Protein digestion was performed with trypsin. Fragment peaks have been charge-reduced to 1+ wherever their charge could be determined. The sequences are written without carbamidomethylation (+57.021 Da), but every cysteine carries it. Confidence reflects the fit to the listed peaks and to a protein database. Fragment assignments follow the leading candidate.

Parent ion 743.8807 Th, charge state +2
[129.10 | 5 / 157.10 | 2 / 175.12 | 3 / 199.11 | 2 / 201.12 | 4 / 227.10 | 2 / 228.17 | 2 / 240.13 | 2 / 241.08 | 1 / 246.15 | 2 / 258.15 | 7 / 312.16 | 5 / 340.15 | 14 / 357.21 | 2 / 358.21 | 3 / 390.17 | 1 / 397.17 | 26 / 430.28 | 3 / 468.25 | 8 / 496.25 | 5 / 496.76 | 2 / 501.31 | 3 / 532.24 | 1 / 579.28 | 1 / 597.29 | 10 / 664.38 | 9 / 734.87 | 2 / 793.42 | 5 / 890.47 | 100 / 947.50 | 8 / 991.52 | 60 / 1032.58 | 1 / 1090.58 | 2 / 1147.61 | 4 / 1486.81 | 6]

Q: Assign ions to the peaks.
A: 175.12 -> y1 +R, 246.15 -> y2 +A, 430.28 -> y4 +AL, 501.31 -> y5 +A, 664.38 -> y6 +Y, 793.42 -> y7 +E, 890.47 -> y8 +P, 991.52 -> y9 +T, 1090.58 -> y10 +V, 1147.61 -> y11 +G, 241.08 -> b2 +(pyro)-QE, 340.15 -> b3 +V, 397.17 -> b4 +G, 597.29 -> b6 +VT, 579.28 -> b6-H2O, 312.16 -> a3, 734.87 -> prec-H2O 2+, 129.10 -> int(VG-CO), 157.10 -> int(VG), 199.11 -> int(TP), 201.12 -> int(VT), 227.10 -> int(PE), 240.13 -> int(GVT-H2O), 258.15 -> int(GVT), 357.21 -> int(VGVT), 390.17 -> int(PEY), 532.24 -> int(PEYAA)

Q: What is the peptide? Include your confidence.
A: (pyro)-QEVGVTPEYAALAR (confidence 99%)

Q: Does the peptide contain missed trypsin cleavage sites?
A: None present.